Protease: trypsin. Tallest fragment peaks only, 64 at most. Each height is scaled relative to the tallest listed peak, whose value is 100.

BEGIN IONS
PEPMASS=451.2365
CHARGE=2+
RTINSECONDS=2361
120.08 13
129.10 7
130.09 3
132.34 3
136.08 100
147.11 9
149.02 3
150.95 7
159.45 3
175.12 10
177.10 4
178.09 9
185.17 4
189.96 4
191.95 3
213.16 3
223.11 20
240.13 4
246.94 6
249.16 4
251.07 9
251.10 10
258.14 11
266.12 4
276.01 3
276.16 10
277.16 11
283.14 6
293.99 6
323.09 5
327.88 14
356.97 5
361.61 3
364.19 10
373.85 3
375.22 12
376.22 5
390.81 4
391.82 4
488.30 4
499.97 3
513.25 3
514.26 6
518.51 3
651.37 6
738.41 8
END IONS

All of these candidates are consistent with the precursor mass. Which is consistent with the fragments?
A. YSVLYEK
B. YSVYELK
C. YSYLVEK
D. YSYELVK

C, which is YSYLVEK. Number of matched b and y ions: 5 for A, 4 for B, 7 for C and 5 for D.

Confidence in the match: secure
Fragment annotation:
129.10  y1-H2O
130.09  y1-NH3
136.08  immonium Y
147.11  y1
185.17  internal LV-CO
213.16  internal LV
223.11  a2
249.16  internal YL-CO
251.10  b2
258.14  y2-H2O
276.16  y2
277.16  internal YL
364.19  internal SYL
375.22  y3
376.22  internal YLV
488.30  y4
651.37  y5
738.41  y6